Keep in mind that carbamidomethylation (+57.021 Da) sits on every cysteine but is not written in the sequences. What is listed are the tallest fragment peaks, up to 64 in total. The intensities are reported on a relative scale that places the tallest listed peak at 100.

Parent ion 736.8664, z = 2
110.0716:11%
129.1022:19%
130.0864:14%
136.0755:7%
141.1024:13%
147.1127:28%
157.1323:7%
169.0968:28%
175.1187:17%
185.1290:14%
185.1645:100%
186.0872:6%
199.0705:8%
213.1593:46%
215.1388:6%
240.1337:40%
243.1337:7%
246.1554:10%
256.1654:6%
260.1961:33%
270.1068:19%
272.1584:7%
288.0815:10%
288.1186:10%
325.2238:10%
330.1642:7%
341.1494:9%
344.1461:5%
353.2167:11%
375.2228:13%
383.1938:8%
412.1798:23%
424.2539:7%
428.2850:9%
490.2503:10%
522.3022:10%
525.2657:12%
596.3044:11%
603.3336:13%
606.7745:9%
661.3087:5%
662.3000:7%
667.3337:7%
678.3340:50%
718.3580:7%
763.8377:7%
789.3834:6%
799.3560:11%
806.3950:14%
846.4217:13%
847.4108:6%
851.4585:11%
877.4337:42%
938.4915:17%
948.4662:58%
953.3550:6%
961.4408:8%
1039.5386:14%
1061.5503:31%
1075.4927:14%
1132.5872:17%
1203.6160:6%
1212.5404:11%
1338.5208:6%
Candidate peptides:
- GDPAALAAQPGWYR	0.99
Monoisotopic mass: 1471.7208 Da
Error: -1.7 ppm
Bond coverage: 8 of 13
Neutral mass: 1471.718 Da
Assigned peaks: 175.1187 y1 | 678.3340 y5 | 806.3950 y6 | 877.4337 y7 | 948.4662 y8 | 1061.5503 y9 | 1132.5872 y10 | 1203.6160 y11 | 270.1068 b3 | 341.1494 b4 | 412.1798 b5 | 525.2657 b6 | 596.3044 b7 | 667.3337 b8 | 661.3087 y5-NH3 | 240.1337 internal PAA | 256.1654 internal AAL | 353.2167 internal PAAL | 424.2539 internal PAALA | 136.0755 imm. Y

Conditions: Protease: trypsin. Recorded with HCD fragmentation (instrument: Q Exactive).